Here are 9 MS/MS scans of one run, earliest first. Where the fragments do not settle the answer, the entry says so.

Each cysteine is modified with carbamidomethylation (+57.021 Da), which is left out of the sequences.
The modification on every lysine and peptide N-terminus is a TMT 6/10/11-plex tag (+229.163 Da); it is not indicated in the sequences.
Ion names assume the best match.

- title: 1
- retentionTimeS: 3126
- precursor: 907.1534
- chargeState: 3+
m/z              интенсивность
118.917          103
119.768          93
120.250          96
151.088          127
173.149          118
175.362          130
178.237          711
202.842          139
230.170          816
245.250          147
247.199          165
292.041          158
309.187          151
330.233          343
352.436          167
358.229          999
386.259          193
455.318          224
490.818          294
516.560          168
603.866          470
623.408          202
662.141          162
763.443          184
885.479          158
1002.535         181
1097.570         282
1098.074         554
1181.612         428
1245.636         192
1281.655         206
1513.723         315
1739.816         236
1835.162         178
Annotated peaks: 1513.72 = y13, 1739.82 = y15, 1097.57 = y17++, 1181.61 = y19++, 358.23 = b1, 490.82 = b5++, 603.87 = b7++, 885.48 = b12++, 1002.54 = b14++, 330.23 = a1, 455.32 = internal-PK, 623.41 = internal-PAPK, 230.17 = tag ion, 1098.07 = y17++ M+1
Rank 1: QPAPKPEPSYSEYASVQVQR
How sure: highly likely
Calculated mass: 2718.4383 Da
Backbone bonds with an ion: 6 of 19
Protein's organism: Felis catus
Observed mass: 2718.438 Da
Order not fixed by the main ion series: P2-A3, P4-K5, P6-E7, P8-E12, Y13-A14, S15-R20

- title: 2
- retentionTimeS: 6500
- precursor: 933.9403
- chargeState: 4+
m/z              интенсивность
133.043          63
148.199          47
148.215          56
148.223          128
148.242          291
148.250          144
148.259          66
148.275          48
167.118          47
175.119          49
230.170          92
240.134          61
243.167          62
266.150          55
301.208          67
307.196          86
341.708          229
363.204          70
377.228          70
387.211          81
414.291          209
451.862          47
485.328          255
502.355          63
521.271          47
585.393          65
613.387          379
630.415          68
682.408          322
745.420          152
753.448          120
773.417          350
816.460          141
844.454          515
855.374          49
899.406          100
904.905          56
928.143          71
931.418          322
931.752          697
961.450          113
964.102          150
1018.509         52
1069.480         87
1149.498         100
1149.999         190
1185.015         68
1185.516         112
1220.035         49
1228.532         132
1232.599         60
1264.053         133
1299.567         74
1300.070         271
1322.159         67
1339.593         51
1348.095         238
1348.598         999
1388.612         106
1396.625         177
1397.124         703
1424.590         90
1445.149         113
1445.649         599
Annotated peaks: 175.12 = y1, 1424.59 = y12, 855.37 = y14++, 904.91 = y15++, 961.45 = y16++, 1069.48 = y18++, 1149.50 = y19++, 1185.02 = y20++, 1228.53 = y21++, 1264.05 = y22++, 1299.57 = y23++, 1348.10 = y24++, 1396.63 = y25++, 931.42 = y25+++, 1445.15 = y26++, 301.21 = b1, 414.29 = b2, 485.33 = b3, 613.39 = b4, 773.42 = b5, 844.45 = b6, 1339.59 = y24-NH3++, 585.39 = a4, 745.42 = a5, 816.46 = a6, 240.13 = internal-PAA, 266.15 = internal-APP, 363.20 = internal-APPP, 521.27 = internal-PPPAAS, 133.04 = immonium C(cam), 230.17 = tag ion, 931.75 = y25+++ M+1, 1150.00 = y19++ M+1, 1185.52 = y20++ M+1
Rank 1: ALAQCAPPPAASACSELVREPGCGCCLTCALR
How sure: almost certain
Calculated mass: 3731.7336 Da
Backbone bonds with an ion: 19 of 31
Protein's organism: Felis catus
Observed mass: 3731.732 Da
Order not fixed by the main ion series: S15-E16, R19-E20, P21-L31

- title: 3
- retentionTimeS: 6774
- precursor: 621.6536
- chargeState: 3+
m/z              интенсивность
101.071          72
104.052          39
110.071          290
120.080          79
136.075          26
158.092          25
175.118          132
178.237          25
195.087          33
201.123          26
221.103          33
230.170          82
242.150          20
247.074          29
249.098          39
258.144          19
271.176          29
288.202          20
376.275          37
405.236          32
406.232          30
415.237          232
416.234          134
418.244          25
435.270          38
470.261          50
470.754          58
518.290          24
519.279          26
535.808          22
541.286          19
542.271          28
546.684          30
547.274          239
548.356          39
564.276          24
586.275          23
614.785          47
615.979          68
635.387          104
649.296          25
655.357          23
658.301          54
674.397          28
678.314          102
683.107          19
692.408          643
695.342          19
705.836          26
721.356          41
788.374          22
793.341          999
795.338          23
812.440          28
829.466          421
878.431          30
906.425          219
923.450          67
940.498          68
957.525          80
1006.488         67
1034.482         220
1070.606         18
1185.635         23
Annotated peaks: 175.12 = y1, 288.20 = y2, 435.27 = y3, 548.36 = y4, 635.39 = y5, 692.41 = y6, 829.47 = y7, 415.24 = y7++, 957.53 = y8, 1070.61 = y9, 535.81 = y9++, 1185.64 = y10, 416.23 = b2, 547.27 = b3, 678.31 = b4, 793.34 = b5, 906.43 = b6, 1034.48 = b7, 586.28 = b8++, 614.79 = b9++, 658.30 = b10++, 788.37 = b12++, 158.09 = y1-NH3, 271.18 = y2-NH3, 418.24 = y3-NH3, 674.40 = y6-H2O, 812.44 = y7-NH3, 406.23 = y7-H2O++, 940.50 = y8-NH3, 470.26 = y8-H2O++, 470.75 = y8-NH3++, 649.30 = b10-H2O++, 705.84 = b11-H2O++, 519.28 = a3, 878.43 = a6, 1006.49 = a7, 615.98 = precursor-NH3+++, 195.09 = internal-HG, 201.12 = internal-SL, 242.15 = internal-LQ, 247.07 = internal-MD, 258.14 = internal-GSL, 101.07 = immonium Q, 104.05 = immonium M, 110.07 = immonium H, 120.08 = immonium F, 230.17 = tag ion
Rank 1: GEMMDLQHGSLFLR
How sure: almost certain
Calculated mass: 1861.9382 Da
Backbone bonds with an ion: 12 of 13
Protein's organism: Felis catus
Observed mass: 1861.939 Da
Order not fixed by the main ion series: G1-E2

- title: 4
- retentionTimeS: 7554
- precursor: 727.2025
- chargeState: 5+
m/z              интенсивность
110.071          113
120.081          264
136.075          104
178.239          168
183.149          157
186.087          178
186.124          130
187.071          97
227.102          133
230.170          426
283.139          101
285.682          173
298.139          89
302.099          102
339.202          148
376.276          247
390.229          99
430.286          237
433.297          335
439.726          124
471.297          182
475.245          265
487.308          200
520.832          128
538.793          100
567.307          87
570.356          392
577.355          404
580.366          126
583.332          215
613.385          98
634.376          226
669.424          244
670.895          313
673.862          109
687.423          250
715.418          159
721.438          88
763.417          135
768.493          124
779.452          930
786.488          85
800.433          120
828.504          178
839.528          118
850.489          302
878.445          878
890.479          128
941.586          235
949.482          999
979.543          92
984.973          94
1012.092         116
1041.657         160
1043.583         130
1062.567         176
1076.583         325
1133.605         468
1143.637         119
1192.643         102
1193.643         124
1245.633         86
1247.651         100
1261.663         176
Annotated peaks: 583.33 = y5, 779.45 = y7, 390.23 = y7++, 850.49 = y8, 1076.58 = y10, 538.79 = y10++, 567.31 = y11++, 1261.66 = y12, 800.43 = y15++, 1043.58 = y17++, 1143.64 = y19++, 430.29 = b2, 577.36 = b3, 634.38 = b4, 763.42 = b5, 878.45 = b6, 949.48 = b7, 1062.57 = b8, 1133.61 = b9, 1247.65 = b10, 186.09 = internal-AN, 187.07 = internal-GE, 227.10 = internal-PE, 283.14 = internal-QGP, 298.14 = internal-PEA, 302.10 = internal-GED, 339.20 = internal-PIQ, 487.31 = internal-EK, 687.42 = internal-SIEK, 110.07 = immonium H, 120.08 = immonium F, 230.17 = tag ion
Rank 1: SIFGEDALANVSIEKPIQQGPEAPVTGHIR
How sure: almost certain
Calculated mass: 3630.9775 Da
Backbone bonds with an ion: 18 of 29
Protein's organism: Felis catus
Observed mass: 3630.976 Da
Order not fixed by the main ion series: S1-I2, S12-I13, E14-K15, P16-Q18, P21-E22, P24-V25, T26-R30

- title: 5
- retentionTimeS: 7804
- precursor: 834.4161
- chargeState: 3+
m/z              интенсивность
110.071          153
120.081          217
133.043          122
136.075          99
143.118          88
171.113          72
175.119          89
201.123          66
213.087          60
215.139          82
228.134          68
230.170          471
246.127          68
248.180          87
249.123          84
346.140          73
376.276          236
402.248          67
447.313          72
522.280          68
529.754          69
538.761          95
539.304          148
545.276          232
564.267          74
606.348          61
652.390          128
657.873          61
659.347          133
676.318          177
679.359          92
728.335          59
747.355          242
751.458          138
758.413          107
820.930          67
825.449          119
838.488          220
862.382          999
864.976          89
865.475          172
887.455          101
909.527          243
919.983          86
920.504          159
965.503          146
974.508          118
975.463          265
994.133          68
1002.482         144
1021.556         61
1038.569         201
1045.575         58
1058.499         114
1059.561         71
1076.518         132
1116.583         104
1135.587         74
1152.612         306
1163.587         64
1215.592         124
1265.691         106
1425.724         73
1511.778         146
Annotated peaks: 175.12 = y1, 402.25 = y3, 539.30 = y4, 652.39 = y5, 751.46 = y6, 838.49 = y7, 909.53 = y8, 1038.57 = y9, 1152.61 = y10, 1265.69 = y11, 1425.72 = y12, 545.28 = b3, 676.32 = b4, 747.36 = b5, 862.38 = b6, 975.46 = b7, 1076.52 = b8, 522.28 = y4-NH3, 1135.59 = y10-NH3, 1058.50 = b8-H2O, 215.14 = internal-LT, 228.13 = internal-LN, 110.07 = immonium H, 133.04 = immonium C(cam), 230.17 = tag ion
Rank 1: AEDMADLTCLNEASVLHNLR
How sure: almost certain
Calculated mass: 2500.2253 Da
Backbone bonds with an ion: 16 of 19
Protein's organism: Felis catus
Observed mass: 2500.226 Da
Order not fixed by the main ion series: A1-D3, N18-L19

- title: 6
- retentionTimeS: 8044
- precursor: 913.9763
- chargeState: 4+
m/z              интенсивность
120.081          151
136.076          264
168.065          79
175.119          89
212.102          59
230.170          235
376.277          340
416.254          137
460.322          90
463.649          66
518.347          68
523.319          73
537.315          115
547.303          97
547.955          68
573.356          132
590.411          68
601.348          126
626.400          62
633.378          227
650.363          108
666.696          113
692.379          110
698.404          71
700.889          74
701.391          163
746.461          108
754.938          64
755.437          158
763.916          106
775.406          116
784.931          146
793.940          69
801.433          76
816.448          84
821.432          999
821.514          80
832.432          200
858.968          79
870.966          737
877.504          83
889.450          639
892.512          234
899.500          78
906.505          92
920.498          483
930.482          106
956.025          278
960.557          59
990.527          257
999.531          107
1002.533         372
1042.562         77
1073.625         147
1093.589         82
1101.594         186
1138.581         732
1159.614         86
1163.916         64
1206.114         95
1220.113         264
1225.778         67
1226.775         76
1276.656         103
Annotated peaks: 175.12 = y1, 775.41 = y9, 832.43 = y10, 889.45 = y11, 1002.53 = y12, 1101.59 = y13, 1093.59 = b7, 547.30 = b7++, 763.92 = b12++, 821.43 = b13++, 870.97 = b14++, 920.50 = b15++, 956.03 = b16++, 999.53 = b17++, 1138.58 = b19++, 1220.11 = b20++, 1276.66 = b21++, 990.53 = b17-H2O++, 136.08 = immonium Y, 230.17 = tag ion
Rank 1: QEPQPQRPPPAADVVASYDYLVIGGGSGGLASAR
How sure: highly likely
Calculated mass: 3651.8848 Da
Backbone bonds with an ion: 15 of 33
Observed mass: 3651.876 Da
Order not fixed by the main ion series: Q1-R7, P8-A12, Y18-D19, G26-A33

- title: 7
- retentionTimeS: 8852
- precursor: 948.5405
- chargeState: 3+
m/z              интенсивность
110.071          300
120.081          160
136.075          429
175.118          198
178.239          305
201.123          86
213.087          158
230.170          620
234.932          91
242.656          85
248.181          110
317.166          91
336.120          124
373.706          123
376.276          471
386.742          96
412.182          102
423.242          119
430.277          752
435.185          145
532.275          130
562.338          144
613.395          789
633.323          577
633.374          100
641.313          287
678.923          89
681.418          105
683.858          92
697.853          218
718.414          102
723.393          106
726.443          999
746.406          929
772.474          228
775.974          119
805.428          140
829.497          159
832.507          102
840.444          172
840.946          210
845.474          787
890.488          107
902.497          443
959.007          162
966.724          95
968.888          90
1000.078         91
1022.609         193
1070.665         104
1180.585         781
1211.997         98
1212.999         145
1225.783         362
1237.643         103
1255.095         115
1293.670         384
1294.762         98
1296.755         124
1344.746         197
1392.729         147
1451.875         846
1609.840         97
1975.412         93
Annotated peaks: 175.12 = y1, 430.28 = y4, 1225.78 = y9, 613.40 = y9++, 1451.88 = y11, 726.44 = y11++, 775.97 = y12++, 1000.08 = y16++, 532.28 = b3, 633.32 = b4, 746.41 = b5, 845.47 = b6, 902.50 = b7, 1180.59 = b9, 1293.67 = b10, 1392.73 = b11, 718.41 = a5, 336.12 = internal-GYD, 435.19 = internal-VGYD, 136.08 = immonium Y, 230.17 = tag ion
Rank 1: GMNTLVGYDLVPEPKIIDAALR
How sure: almost certain
Calculated mass: 2842.6032 Da
Backbone bonds with an ion: 11 of 21
Protein's organism: Felis catus
Observed mass: 2842.600 Da
Order not fixed by the main ion series: G1-N3, Y8-D9, P12-E13, P14-D18, A19-L21

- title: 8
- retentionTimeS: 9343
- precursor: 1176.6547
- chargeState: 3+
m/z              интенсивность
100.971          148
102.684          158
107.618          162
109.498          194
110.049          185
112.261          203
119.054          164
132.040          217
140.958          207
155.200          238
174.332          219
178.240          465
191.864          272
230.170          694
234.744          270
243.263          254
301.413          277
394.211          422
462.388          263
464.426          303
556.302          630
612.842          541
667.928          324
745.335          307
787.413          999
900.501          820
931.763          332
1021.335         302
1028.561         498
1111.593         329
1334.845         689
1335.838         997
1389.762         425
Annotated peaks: 1334.85 = y7, 667.93 = y7++, 787.41 = b5, 900.50 = b6, 1028.56 = b7, 1389.76 = b10, 1111.59 = b8-H2O, 230.17 = tag ion, 1335.84 = y7 M+1
Rank 1: LSENNIQTIFAVTEEFQPVYKELK
How sure: about even
Observed mass: 3526.942 Da

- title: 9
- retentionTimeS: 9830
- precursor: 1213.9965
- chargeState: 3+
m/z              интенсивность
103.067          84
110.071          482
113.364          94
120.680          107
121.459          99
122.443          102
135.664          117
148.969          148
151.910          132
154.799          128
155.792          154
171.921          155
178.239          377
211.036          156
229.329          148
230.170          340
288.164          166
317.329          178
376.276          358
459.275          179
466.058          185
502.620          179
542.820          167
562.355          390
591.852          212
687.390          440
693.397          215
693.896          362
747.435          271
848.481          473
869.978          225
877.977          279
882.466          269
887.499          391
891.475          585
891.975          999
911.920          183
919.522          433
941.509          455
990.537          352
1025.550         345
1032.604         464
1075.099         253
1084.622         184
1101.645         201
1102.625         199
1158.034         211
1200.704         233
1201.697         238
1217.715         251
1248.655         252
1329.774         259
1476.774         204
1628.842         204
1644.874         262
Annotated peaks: 376.28 = y1, 562.36 = y2, 747.44 = y4, 848.48 = y5, 919.52 = y6, 1032.60 = y7, 459.28 = b3, 687.39 = b5, 887.50 = b7, 1101.65 = b9, 1200.70 = b10, 1644.87 = b14, 891.48 = b15++, 990.54 = b17++, 882.47 = b15-H2O++, 1025.55 = b18-NH3++, 110.07 = immonium H, 230.17 = tag ion, 891.98 = b15++ M+1, 1201.70 = b10 M+1
Rank 1: AGTLDLSLTVQGMQHVVSVEEALLATGQWK
How sure: highly likely
Calculated mass: 3638.9748 Da
Backbone bonds with an ion: 14 of 29
Protein's organism: Felis catus
Observed mass: 3638.968 Da
Order not fixed by the main ion series: A1-T3, L4-D5, L6-S7, L8-T9, Q11-Q14, S18-L23, G27-Q28

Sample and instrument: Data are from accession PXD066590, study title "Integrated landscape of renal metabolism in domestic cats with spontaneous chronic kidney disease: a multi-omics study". The origin of the sample is Felis catus. Conditions of this sample: material: kidney medulla. The sample was digested using trypsin. Mass spectrometer used: Orbitrap Fusion Lumos.